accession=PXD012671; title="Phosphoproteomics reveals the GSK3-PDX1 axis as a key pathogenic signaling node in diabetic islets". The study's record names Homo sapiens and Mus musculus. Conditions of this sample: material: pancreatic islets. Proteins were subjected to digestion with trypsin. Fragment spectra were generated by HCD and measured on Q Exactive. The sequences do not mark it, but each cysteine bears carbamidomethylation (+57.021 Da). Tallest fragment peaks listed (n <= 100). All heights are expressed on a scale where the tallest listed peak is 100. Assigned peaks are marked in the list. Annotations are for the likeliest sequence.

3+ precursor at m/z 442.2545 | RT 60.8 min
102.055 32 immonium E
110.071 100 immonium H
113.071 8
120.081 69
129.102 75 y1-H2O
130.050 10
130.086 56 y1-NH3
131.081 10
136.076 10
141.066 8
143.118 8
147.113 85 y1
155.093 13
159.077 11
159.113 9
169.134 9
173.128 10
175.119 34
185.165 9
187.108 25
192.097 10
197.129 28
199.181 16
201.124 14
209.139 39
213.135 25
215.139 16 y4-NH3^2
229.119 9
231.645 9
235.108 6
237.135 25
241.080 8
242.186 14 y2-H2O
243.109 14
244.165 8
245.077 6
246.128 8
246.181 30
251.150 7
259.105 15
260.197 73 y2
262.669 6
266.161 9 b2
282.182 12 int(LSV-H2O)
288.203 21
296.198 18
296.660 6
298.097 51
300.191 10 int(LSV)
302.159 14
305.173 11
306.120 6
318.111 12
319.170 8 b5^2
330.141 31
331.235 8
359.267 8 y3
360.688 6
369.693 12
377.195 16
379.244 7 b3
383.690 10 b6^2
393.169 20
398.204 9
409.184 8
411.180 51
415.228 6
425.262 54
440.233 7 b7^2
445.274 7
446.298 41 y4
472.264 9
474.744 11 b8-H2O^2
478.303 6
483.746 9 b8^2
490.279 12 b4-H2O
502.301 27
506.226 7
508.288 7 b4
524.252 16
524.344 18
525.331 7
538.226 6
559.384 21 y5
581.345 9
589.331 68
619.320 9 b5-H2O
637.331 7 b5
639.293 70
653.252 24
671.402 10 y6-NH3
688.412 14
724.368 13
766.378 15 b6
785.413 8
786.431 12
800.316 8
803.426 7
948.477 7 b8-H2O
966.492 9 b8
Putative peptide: HKLEEELSVLK
Certainty: almost certain
Molecular formula: C59H101N15O19
Error: +1.4 ppm
Intensity explained: 36%
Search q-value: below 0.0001
Protein match: Golgin subfamily A member 4 (GOLGA4, Q13439)
Protein positions: 701-711
Precursor neutral mass: 1323.742 Da